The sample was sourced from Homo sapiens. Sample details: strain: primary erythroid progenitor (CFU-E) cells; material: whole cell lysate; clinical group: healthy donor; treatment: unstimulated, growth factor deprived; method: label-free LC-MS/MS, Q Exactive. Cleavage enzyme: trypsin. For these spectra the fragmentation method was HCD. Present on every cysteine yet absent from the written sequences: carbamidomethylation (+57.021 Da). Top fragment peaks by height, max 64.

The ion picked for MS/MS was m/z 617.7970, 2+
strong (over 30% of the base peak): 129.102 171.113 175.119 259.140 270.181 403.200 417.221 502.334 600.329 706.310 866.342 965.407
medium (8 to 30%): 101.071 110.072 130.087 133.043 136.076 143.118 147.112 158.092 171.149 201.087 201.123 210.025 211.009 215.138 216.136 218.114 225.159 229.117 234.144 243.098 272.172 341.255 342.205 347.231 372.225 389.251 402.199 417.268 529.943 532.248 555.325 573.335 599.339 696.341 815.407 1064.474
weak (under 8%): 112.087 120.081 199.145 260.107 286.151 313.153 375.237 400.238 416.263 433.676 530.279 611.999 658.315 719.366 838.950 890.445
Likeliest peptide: VAVVCSSN(+0.98)QNR (prob. 0.75); alternatively VAVVCSSNQN(+0.98)R (prob. 0.20)
Organism: Homo sapiens
Measured neutral mass: 1233.579 Da
What each peak is for the first candidate:
ion	m/z
immonium Q	101.071
immonium R-NH3	112.087
immonium C(cam)	133.043
a2	143.118
y1-NH3	158.092
b2	171.113
y1	175.119
b3	270.181
y3	417.221
y7++	433.676
y4	532.248
y6	706.310
y7	866.342
y8	965.407
y9	1064.474